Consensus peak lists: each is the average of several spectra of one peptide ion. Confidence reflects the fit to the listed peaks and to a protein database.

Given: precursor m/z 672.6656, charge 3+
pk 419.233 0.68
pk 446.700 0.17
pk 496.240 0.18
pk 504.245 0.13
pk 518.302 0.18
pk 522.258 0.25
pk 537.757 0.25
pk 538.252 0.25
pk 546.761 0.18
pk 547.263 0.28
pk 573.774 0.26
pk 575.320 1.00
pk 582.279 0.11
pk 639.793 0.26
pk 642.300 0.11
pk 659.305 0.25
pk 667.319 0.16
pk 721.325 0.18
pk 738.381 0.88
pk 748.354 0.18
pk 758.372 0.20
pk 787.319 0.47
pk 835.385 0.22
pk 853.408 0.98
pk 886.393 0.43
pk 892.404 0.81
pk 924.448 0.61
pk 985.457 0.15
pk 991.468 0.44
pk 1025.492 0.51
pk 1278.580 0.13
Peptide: PVHSTPESGVTADYGVPFR (0.99)
Calculated mass: 2014.9749 Da; Matched intensity: 79%; Order not fixed by the main ion series: P1-T5, P6-E7, P17-R19
Identified fragments: y5+ 575.320, y7+ 853.408, y6+ 738.381, b9+ 892.404, y3+ 419.233, y8+ 924.448, y9+ 1025.492, b10+ 991.468, b13++ 639.793, b11-H2O++ isotope 538.252, b11-H2O++ 537.757, b5+ 522.258, b8+ 835.385, b11++ 546.761, b10++ 496.240, b14++ 721.325, b7+ 748.354, y4+ 518.302, b9++ 446.700, b5-H2O+ 504.245, b13+ 1278.580, b12++ 582.279

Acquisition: The sample was taken from Zea mays. MS/MS fragmentation: CID.